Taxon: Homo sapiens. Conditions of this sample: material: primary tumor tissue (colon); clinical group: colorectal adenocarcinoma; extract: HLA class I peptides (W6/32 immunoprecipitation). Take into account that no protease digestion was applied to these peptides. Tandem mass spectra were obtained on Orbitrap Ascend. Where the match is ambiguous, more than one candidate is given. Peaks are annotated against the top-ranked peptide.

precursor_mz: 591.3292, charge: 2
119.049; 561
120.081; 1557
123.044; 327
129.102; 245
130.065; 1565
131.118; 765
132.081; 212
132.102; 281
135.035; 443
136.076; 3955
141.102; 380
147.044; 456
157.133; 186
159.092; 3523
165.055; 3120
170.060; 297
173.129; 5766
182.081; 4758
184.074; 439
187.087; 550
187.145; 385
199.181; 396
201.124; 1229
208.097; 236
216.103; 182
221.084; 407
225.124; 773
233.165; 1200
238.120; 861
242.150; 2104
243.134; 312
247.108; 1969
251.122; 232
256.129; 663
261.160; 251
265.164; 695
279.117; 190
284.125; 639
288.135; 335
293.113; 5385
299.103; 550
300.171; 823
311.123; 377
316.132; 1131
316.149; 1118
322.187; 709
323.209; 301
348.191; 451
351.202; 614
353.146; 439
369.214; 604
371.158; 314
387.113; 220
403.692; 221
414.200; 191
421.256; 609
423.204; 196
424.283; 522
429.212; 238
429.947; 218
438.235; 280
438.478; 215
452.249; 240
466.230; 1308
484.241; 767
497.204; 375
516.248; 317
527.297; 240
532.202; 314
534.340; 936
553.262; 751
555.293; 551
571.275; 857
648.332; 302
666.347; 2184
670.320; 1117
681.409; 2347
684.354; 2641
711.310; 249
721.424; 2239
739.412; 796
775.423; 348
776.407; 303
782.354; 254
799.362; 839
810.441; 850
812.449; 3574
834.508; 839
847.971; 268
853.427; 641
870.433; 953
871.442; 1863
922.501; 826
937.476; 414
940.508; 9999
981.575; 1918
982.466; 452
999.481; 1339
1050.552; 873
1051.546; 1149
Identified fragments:
- y2, 322.19
- y3, 421.26
- y4, 534.34
- y5, 681.41
- y6, 812.45
- y7, 940.51
- b2, 242.15
- y8-NH3, 1051.55
- b2-NH3, 225.12
- imm F, 120.08
Peptide: LQQMFIVRF
Confidence: 99%
PTMs: none
Monoisotopic mass: 1180.6427 Da
Precursor mass error: +1.0 ppm
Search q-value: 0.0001
Source protein: DCC-interacting protein 13-beta (APPL2, Q8NEU8)
Location: 490-498
Neutral mass: 1180.644 Da
Looks chimeric with: TVDPASLWEY, 2+, precursor 590.78. Ions: y1 182.08, b2 201.12, y2 311.12, b3 316.15, b5 484.24, y3 497.20, b6 571.28, b7 684.35, b8 870.43, b9 999.48